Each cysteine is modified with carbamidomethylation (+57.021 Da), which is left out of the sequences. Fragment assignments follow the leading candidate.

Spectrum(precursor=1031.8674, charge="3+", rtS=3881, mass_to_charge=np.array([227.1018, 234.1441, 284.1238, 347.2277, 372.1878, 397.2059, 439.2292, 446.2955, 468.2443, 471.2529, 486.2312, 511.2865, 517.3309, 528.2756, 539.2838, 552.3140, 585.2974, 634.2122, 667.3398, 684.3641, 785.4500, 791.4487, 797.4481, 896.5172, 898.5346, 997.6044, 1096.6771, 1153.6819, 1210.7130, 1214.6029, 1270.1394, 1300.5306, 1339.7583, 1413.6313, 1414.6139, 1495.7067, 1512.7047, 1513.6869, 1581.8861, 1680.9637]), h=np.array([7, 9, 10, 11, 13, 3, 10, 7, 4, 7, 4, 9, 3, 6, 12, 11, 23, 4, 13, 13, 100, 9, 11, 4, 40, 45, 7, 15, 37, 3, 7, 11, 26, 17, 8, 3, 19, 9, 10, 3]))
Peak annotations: 234.1441 y2 +SK; 347.2277 y3 +I; 446.2955 y4 +V; 517.3309 y5 +A; 785.4500 y8 +PGN; 898.5346 y9 +L; 997.6044 y10 +V; 1096.6771 y11 +V; 1153.6819 y12 +G; 1210.7130 y13 +G; 1339.7583 y14 +E; 1581.8861 y15 +K(gg); 791.4487 y15^2; 1680.9637 y16 +V; 539.2838 b6; 667.3398 b7 +Q; 1300.5306 b12; 1413.6313 b13 +I; 1512.7047 b14 +V; 511.2865 a6; 227.1018 int PE; 284.1238 int GPE; 372.1878 int K(gg)E; 397.2059 int GPEL; 439.2292 int PGNAV; 468.2443 int PELQ; 471.2529 int VK(gg)E; 486.2312 int K(gg)EGG; 528.2756 int VK(gg)EG; 552.3140 int PGNAVI
Rank 1: AAGPELQTECDQIVK(gg)EGGVVLPGNAVISK (prob. 99%)
PTMs: a diglycine remnant of ubiquitin on K15
Chemical formula: C132H221N37O46S
Calculated mass: 3092.5812 Da
Precursor error: -0.3 ppm
Explained intensity: 85%
Backbone bonds with an ion: 16 of 28
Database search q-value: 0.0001
Protein match: Protein mono-ADP-ribosyltransferase PARP14 (Parp14, Q2EMV9)
Protein positions: 851-879
Order not fixed by the main ion series: A1-L6, T8-Q12, P22-N24, S28-K29

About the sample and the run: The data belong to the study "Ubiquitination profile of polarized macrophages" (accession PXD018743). The analysed material came from Mus musculus. The study profiles protein ubiquitination in mouse macrophages polarized by different stimuli. Macrophages treated with PBS (control), LPS (pro-inflammatory) or IL-4 (alternative stimulation) were subjected to ubiquitin-remnant (K-ε-GG) peptide enrichment and label-free LC-MS/MS, one run per condition. Sample details: material: macrophages; treatment: lipopolysaccharide; extract: K-ε-GG ubiquitin remnant peptide enrichment. The digest was prepared with trypsin. Spectra from Q Exactive, fragmentation method HCD.